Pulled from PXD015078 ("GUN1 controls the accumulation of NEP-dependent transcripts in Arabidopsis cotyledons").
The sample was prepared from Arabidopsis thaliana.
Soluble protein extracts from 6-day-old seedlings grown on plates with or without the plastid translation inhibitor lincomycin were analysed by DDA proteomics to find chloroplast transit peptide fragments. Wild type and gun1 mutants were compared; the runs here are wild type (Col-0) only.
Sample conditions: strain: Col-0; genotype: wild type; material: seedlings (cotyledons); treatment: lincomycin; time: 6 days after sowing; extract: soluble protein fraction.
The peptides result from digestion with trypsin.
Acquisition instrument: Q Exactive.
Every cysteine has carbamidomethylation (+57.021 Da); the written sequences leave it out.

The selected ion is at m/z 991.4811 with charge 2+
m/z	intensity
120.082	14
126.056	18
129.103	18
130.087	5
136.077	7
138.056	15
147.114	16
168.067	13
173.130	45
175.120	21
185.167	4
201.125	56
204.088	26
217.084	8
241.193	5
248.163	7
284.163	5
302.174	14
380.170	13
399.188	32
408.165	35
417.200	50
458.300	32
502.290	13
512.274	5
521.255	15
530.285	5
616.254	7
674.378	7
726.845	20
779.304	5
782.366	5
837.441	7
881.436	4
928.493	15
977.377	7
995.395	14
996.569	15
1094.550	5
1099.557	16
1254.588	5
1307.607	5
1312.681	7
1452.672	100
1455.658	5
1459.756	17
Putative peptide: SITDIPTCEQYSEPLTK (almost certain)
Elemental formula: C85H136N20O32S | Calculated monoisotopic mass: 1980.9350 Da | Neutral mass: 1980.948 Da
What each peak is:
y12: 1452.67
b2: 201.13
b4: 417.20
a2: 173.13
y4: 458.30
b4-H2O: 399.19
y12^2+: 726.85
y1-H2O: 129.10
y1: 147.11
b3: 302.17
a5: 502.29
int TD: 217.08
immonium Y: 136.08
y7: 837.44
y6: 674.38
y2: 248.16
b5-H2O: 512.27
y10: 1254.59
y9: 1094.55
int PTCEQY: 779.30
b3-H2O: 284.16
y1-NH3: 130.09
b5: 530.29